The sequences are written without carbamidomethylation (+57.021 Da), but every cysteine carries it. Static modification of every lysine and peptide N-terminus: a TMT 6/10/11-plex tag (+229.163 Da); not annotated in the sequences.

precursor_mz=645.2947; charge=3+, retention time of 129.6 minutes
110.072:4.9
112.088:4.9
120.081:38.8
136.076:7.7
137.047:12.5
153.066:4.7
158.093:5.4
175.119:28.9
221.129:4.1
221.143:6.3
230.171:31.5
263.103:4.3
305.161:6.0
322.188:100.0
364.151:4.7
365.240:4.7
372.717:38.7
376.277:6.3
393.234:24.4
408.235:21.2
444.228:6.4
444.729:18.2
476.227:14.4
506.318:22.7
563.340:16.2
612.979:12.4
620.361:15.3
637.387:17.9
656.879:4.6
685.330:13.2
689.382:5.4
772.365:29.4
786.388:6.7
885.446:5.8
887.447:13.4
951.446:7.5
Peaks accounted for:
175.119 y1 +R
322.188 y2 +F
685.330 y5 +TFD
772.365 y6 +S
885.446 y7 +L
393.234 b1 +Y
506.318 b2 +L
563.340 b3 +G
620.361 b4 +G
158.093 y1-NH3
305.161 y2-NH3
689.382 b5-H3PO4
951.446 b7-H3PO4
365.240 a1
263.103 internal FD
364.151 internal TFD
112.088 immonium R-NH3
120.081 immonium F
136.076 immonium Y
230.171 intact tag
Ranked matches: {"YLGGS[+79.9663]M[+15.9949]DLSTFDFR": "high, 99%"}
Modified residues: phosphorylation on S5 and oxidation on M6
Molecular formula: C80[13C]4H126N18[15N]O29PS
Monoisotopic mass: 1932.8532 Da
Precursor error: +4.7 ppm
Matched intensity: 66%
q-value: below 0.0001
Protein match: Methyl-CpG-binding domain protein 3 (Mbd3, Q9Z2D8)
Residues: 52-65
Order taken from the database: S5-D7, T10-D12

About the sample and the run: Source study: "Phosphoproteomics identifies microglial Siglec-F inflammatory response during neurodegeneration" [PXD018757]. The origin of the sample is Mus musculus. Conditions of this sample: method: TMT labelled, phosphopeptide enrichment, LC-MS/MS. For digestion, trypsin was used. Method used for fragmentation: HCD.